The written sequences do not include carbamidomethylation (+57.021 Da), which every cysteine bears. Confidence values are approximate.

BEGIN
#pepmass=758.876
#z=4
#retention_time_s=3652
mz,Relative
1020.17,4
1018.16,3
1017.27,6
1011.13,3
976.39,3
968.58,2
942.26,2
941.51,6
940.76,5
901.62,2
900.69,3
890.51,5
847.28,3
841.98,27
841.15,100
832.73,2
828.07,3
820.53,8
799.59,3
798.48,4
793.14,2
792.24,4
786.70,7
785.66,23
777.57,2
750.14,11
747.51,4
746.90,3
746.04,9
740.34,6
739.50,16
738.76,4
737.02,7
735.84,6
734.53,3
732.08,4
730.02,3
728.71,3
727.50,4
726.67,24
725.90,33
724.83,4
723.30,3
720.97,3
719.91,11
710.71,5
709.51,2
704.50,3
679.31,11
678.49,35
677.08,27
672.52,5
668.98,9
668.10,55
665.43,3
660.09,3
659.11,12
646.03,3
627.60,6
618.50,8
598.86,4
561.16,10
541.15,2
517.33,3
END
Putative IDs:
  RSDSAPPSPVSATVPEEEPPAPRS(ph)PVPAK (strong, 90%)
Mods: phosphorylation on S24
Theoretical neutral mass: 3031.4652 Da
Intensity explained: 43%
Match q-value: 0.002
Observed mass: 3031.475 Da
Fragment ions: 517.33 b(5), 561.16 y(15)³⁺, 668.10 b(14)-H2O²⁺, 677.08 b(14)²⁺, 678.49 y(6), 679.31 y(6) 13C, 746.04 y(21)³⁺, 798.48 b(8), 799.59 b(8) 13C, 841.15 y(15)²⁺

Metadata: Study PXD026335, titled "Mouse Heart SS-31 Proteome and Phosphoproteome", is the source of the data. The sample is from Mus musculus. Sample details: material: heart; extract: phosphopeptide enrichment (Fe-IMAC); method: LTQ Orbitrap Velos, CID ion trap MS/MS. Peptides were produced with trypsin as the protease. These are CID spectra. Expect fragment mass errors of up to 0.5 m/z.